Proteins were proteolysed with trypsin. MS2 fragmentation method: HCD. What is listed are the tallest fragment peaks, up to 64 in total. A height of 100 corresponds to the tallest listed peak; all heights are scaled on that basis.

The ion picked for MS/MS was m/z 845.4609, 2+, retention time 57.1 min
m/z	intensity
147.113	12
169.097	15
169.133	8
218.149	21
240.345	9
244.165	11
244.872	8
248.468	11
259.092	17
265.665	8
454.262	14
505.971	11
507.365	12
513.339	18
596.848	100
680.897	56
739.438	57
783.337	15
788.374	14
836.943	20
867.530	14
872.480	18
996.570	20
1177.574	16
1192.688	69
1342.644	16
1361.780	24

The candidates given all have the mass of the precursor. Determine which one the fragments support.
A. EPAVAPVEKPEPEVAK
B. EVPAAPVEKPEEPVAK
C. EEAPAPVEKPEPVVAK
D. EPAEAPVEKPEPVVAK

Candidate C, EEAPAPVEKPEPVVAK. The matched b and y ions number 2 for A, 2 for B, 11 for C and 9 for D.

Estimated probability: 0.99
Peaks accounted for: y1 147.113, int AP 169.097, y2 218.149, b2 259.092, int PVEK 454.262, y5 513.339, y11++ 596.848, y13++ 680.897, y7 739.438, precursor-NH3++ 836.943, y8 867.530, y9 996.570, b11 1177.574, y11 1192.688